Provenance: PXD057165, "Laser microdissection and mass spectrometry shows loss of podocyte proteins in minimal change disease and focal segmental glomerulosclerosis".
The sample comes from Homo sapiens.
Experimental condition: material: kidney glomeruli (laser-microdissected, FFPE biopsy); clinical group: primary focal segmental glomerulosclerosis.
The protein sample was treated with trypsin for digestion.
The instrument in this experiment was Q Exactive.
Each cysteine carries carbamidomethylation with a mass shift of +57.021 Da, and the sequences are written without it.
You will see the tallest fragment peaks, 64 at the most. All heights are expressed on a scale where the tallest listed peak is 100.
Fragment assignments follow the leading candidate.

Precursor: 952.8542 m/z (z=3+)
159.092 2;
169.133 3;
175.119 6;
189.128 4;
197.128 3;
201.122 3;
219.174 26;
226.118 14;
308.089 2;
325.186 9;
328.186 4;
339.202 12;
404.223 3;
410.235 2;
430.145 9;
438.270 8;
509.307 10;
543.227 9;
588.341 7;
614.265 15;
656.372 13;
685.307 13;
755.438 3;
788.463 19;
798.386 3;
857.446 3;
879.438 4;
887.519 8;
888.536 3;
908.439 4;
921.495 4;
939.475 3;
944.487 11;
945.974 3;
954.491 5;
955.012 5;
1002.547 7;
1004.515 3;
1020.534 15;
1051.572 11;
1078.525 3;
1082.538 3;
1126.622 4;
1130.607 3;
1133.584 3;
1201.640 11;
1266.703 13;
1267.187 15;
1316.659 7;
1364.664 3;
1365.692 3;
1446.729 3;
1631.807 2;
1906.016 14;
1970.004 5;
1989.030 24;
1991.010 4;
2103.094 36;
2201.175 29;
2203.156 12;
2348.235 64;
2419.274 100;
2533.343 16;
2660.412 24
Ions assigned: 169.133 a2 | 175.119 y1 | 197.128 b2 | 201.122 int SL | 226.118 int PQ | 325.186 b3 | 339.202 int PQI | 404.223 y3 | 410.235 int PQIA | 438.270 b4 | 509.307 b5 | 588.341 y5 | 656.372 b6 | 755.438 b7 | 788.463 y7 | 887.519 y8 | 944.487 y18 2+ | 1002.547 y9 | 1051.572 y20 2+ | 1130.607 y10 | 1201.640 y11 | 1266.703 y24 2+ | 1316.659 y12 | 1631.807 y15 | 1970.004 b19 | 1989.030 y19 | 2201.175 y21 | 2348.235 y22 | 2419.274 y23 | 2660.412 y25
Hits:
1. VPQIAFVITGGK(me)SVEDAQDVSLALTQR [0.80]
Neutral mass: 2855.541 Da